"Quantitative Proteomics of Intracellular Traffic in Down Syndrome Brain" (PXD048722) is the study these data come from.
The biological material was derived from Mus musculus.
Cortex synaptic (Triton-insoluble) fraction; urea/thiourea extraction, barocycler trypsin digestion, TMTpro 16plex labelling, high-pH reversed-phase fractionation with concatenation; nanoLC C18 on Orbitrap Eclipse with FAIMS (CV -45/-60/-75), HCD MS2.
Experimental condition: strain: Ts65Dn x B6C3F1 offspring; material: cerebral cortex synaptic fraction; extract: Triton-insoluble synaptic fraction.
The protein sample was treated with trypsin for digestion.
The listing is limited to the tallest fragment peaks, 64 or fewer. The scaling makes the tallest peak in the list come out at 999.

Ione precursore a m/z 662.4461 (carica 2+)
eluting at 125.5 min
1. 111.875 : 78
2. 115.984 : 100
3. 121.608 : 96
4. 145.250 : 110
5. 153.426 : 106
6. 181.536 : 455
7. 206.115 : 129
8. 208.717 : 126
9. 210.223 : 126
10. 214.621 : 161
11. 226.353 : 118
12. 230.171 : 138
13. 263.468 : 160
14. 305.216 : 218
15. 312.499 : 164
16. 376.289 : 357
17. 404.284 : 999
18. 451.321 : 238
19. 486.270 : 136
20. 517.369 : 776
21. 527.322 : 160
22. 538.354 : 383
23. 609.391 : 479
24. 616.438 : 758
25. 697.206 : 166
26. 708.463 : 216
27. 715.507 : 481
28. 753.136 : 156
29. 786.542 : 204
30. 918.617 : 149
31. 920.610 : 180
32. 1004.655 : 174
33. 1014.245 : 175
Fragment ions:
y1	451.321
y2	538.354
y3	609.391
y4	708.463
y6	920.610
b1	404.284
b2	517.369
b3	616.438
b4	715.507
b5	786.542
a1	376.289
tag ion	305.216
Peptide call: [TMTpro]-VLVVASK[TMTpro] (very strong, 98%)
PTMs: a TMTpro tag on the N-terminus and a TMTpro tag on K7 | Monoisotopic mass: 1322.8783 Da | Matched intensity: 62% | Bond coverage: 6 of 6 | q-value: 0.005 | Protein match: Huntingtin-interacting protein 1 (Hip1, Q8VD75)